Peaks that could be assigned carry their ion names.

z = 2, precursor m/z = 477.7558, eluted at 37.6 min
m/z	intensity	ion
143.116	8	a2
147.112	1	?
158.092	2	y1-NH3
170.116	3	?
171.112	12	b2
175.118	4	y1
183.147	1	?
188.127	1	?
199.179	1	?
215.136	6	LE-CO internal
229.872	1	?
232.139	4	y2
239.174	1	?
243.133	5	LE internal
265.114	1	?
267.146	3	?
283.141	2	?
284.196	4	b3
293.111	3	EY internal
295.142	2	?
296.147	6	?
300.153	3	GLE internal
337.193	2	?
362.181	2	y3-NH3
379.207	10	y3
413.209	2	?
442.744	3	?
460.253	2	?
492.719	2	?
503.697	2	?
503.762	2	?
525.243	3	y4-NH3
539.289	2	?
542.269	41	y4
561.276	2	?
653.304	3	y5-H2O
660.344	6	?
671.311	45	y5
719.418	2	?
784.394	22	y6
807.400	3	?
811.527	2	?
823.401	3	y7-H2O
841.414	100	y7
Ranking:
* IGLEYFGR	0.99
Chemical formula: C45H67N11O12
Monoisotopic mass: 953.4971 Da
Precursor mass error: -0.0 ppm
Intensity explained: 84%
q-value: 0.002
Neutral mass: 953.497 Da
Order taken from the database: none

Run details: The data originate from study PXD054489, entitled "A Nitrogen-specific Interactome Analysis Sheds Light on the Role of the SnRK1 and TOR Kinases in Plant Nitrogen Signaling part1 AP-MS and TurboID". Sample origin: Arabidopsis thaliana. The study maps nitrogen-dependent interactomes of the SnRK1 and TOR kinase complexes in Arabidopsis PSB-D cell suspension cultures. Bait fusions were analysed by GSrhino affinity purification or TurboID proximity labeling, in triplicate, under 48 h nitrogen starvation or after 1 mM KNO3 repletion (15 min or 1 h), with wild-type or GFP-TurboID negative controls. Conditions of this sample: strain: PSB-D cell culture; material: cell suspension culture cells. The sample was digested using trypsin. Spectra from Q Exactive.